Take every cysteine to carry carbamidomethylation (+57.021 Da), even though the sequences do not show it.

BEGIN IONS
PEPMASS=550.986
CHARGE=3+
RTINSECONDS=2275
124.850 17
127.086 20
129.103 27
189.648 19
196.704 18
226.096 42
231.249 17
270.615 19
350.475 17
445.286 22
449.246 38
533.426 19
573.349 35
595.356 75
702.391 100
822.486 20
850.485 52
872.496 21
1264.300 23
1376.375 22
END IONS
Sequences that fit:
1) VREPLPSAVEQAAKR | 0.90
Modifications: none; Chemical formula: C71H123N23O22; Matched intensity: 52%; Protein: Titin (TTN, A0ABM5EUM0); Residues: 448-462; Organism: Pogona vitticeps; Observed mass: 1649.936 Da
Ion assignments:
ion	m/z
y4	445.286
y5	573.349
b5	595.356
y6	702.391
a8	822.486
b8	850.485
y8	872.496

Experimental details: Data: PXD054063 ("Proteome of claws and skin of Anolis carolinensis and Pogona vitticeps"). The study covers Anolis carolinensis and Pogona vitticeps. Tissue lysed in urea/thiourea/CHAPSO/DTT at 70 °C, homogenized, reduced, alkylated, SP3 bead cleanup, trypsin/LysC digestion, SPE; nano-LC Ultimate 3000 with Orbitrap Exploris 480 and FAIMS. Recorded for this sample: material: back skin. The digesting enzyme was trypsin. Mass spectrometer: Orbitrap Exploris 480. Fragmentation method: HCD.